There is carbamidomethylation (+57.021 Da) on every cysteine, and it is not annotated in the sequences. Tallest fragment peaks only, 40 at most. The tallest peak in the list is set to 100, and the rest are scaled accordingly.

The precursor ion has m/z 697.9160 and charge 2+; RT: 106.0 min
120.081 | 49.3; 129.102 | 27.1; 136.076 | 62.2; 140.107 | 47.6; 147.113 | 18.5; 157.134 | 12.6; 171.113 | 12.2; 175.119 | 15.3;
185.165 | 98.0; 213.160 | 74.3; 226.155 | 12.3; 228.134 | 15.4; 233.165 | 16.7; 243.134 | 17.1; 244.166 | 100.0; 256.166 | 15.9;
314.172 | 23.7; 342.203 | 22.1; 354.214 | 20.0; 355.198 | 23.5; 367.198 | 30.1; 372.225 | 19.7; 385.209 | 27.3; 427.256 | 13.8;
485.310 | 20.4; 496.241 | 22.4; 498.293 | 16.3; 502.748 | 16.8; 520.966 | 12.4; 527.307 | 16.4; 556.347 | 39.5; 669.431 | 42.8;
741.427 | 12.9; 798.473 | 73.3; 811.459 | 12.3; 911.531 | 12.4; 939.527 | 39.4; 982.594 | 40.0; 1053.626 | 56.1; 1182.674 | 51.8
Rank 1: VLEAK(prop)ELALQPK (good, 90%)
Elemental formula: C64H111N15O19
Precursor mass error: -0.4 ppm
Explained intensity: 70%
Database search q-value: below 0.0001
Protein match: Glycine--tRNA ligase (GARS1, P41250)
Location: 104-115
Organism: Homo sapiens
Matched peaks: 129.102 is y1-H2O | 147.113 is y1 | 185.165 is a2 | 213.160 is b2 | 226.155 is y2-H2O | 243.134 is internal LE | 244.166 is y2 | 256.166 is internal AK(prop) | 314.172 is internal K(prop)E | 342.203 is b3 | 354.214 is y3-H2O | 355.198 is y3-NH3 | 367.198 is internal EAK(prop)-H2O | 372.225 is y3 | 385.209 is internal EAK(prop) | 427.256 is internal K(prop)EL | 485.310 is y4 | 498.293 is internal LEAK(prop) | 556.347 is y5 | 669.431 is y6 | 798.473 is y7 | 982.594 is y8 | 1053.626 is y9 | 1182.674 is y10

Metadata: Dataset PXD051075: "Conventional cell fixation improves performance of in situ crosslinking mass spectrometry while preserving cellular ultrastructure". The study's record names Escherichia coli and Homo sapiens. Recorded for this sample: strain: A549; material: cells; treatment: no fixation; dose: 1 mM labeling reagent; time: 30 min labeling; medium: Ham's F-12K with 10% FBS. Proteins were proteolysed with trypsin. The fragmentation method was HCD, and the measurements were made on Orbitrap Eclipse.